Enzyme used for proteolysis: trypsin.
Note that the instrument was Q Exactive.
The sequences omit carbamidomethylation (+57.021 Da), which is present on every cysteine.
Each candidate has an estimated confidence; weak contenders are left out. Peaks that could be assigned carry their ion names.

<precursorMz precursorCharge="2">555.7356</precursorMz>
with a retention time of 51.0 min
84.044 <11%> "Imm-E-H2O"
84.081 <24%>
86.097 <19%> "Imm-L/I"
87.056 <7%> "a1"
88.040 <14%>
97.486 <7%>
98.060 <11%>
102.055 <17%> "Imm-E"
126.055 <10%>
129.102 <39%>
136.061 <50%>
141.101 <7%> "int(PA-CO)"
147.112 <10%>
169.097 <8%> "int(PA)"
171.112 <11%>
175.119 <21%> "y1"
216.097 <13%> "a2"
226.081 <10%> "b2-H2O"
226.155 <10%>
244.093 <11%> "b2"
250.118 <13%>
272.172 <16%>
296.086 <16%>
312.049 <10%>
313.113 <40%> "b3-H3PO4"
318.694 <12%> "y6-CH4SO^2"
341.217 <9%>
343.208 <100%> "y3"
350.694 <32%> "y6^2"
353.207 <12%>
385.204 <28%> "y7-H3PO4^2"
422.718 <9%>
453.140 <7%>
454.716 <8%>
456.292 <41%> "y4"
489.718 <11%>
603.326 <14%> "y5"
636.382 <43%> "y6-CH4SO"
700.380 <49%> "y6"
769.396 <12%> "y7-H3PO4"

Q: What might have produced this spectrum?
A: {"NES(ph)PM(ox)IPAR": 0.99}

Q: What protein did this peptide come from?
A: Microtubule associated protein 6 (MAP6, A0A5F8AFI8, Macaca mulatta), residues 540 to 548 (other genes whose proteins hold it: 1).

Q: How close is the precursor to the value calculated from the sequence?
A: Theoretical m/z 555.7361; mass error -0.9 ppm.

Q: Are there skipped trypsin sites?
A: None.

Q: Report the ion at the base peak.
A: The m/z 343.208 peak is y3, meaning the last 3 residues (PAR), charge 1+.